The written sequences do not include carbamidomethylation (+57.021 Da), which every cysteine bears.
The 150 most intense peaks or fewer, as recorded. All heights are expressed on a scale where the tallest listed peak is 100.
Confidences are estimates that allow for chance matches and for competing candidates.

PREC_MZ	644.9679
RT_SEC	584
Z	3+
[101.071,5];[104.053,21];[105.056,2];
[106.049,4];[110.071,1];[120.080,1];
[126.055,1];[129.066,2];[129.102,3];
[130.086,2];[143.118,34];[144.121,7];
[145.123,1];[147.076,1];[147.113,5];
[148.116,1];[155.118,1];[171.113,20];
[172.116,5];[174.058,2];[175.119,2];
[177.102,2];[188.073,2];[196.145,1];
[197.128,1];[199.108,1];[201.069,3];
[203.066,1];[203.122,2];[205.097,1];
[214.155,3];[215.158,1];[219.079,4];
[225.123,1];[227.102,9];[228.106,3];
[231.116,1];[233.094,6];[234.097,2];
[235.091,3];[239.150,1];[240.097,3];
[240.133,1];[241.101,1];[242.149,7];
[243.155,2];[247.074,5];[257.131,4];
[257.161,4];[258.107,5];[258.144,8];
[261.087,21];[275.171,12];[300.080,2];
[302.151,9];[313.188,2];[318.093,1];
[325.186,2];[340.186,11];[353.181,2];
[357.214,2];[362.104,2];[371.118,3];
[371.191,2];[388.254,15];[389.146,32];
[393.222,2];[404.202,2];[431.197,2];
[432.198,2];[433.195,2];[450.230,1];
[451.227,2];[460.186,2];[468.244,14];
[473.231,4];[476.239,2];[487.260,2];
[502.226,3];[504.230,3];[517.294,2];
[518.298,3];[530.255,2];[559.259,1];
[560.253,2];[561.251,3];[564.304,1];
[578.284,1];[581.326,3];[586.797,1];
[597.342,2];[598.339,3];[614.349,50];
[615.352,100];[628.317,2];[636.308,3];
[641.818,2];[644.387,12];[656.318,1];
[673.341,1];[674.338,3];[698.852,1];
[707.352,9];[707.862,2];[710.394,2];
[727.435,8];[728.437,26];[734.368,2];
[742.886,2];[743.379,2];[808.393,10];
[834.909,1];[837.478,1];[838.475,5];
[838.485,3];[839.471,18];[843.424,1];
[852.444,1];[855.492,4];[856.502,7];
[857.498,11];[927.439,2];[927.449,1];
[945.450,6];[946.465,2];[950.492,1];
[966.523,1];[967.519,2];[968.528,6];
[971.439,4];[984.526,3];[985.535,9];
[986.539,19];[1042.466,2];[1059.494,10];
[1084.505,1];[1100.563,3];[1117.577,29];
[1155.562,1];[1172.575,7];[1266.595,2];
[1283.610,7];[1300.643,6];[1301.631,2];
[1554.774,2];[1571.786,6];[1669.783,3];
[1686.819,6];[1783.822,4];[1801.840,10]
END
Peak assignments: 101.071: immonium Q | 104.053: immonium M | 105.056: immonium M+i | 110.071: immonium H | 120.080: immonium F | 175.119: y1 | 219.079: a2 | 247.074: b2 | 362.104: b3 | 393.222: y3 | 473.231: y8^2 | 530.255: y9^2 | 578.284: y10-NH3^2 | 586.797: y10^2 | 636.308: y5 | 641.818: y11-H2O^2 | 698.852: y12-NH3^2 | 707.352: y6 | 734.368: y13-NH3^2 | 742.886: y13^2 | 808.393: y7 | 834.909: y15-H2O^2 | 927.439: y8-H2O | 945.450: y8 | 1042.466: y9-NH3 | 1059.494: y9 | 1155.562: y10-NH3 | 1172.575: y10 | 1283.610: y11-NH3 | 1300.643: y11 | 1554.774: y14-NH3 | 1571.786: y14 | 1669.783: y15-NH3 | 1686.819: y15 | 1783.822: y16-H2O | 1801.840: y16
Leading candidate: MDDSALQLNHTANEFAR
Match confidence: near certain
Molecular formula: C80H125N25O29S | Calculated mass: 1931.8796 Da | Error: +1.2 ppm | Intensity explained: 18% | Backbone bonds with an ion: 13 of 16 | Observed mass: 1931.882 Da | Order taken from the database: A5-L6, N13-E14, F15-A16

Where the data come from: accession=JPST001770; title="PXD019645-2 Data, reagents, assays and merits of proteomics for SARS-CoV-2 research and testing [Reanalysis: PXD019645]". The digestion used trypsin. Acquisition was done on Orbitrap Fusion Lumos.